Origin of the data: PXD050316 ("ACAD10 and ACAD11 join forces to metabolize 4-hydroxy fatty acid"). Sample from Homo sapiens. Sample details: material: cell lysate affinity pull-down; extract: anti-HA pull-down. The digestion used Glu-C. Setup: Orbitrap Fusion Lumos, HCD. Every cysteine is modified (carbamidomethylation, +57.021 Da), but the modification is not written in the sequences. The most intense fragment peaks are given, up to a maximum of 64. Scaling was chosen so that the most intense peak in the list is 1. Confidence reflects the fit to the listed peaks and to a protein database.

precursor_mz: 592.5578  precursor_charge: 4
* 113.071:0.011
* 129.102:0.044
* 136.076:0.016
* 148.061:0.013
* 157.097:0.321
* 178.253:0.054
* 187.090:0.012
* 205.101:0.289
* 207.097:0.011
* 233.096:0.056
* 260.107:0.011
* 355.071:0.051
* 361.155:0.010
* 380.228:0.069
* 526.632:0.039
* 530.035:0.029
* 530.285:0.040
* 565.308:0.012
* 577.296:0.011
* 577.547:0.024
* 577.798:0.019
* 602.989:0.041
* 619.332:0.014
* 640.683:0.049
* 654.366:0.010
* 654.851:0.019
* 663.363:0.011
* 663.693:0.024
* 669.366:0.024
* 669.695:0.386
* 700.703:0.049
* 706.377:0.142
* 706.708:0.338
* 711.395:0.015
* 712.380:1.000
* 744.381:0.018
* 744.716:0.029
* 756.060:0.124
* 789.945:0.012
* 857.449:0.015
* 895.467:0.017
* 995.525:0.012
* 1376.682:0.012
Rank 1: TMQSLNDRLASYLDRVRSLE, high, 99%
Modifications: none
Formula: C99H167N31O34S
Error: +0.4 ppm
Explained intensity: 63%
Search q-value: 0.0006
Protein match: Keratin, type I cytoskeletal 18 (KRT18, P05783)
Residues: 83-102
Organism: Homo sapiens
Precursor neutral mass: 2366.202 Da
Fragment assignments: y18+++ at 712.38 | y17+++ at 669.70 | a2 at 205.10 | y19+++ at 756.06 | y6++ at 380.23 | b2 at 233.10 | y16+++ at 640.68 | y15+++ at 602.99 | y13+++ at 526.63 | y11++ at 654.85 | y15-NH3++ at 895.47 | immonium Y at 136.08 | y12++ at 711.40 | y7-NH3 at 857.45 | y10++ at 619.33 | y1 at 148.06 | y17-NH3++ at 995.53 | int(MQ) at 260.11 | b3 at 361.16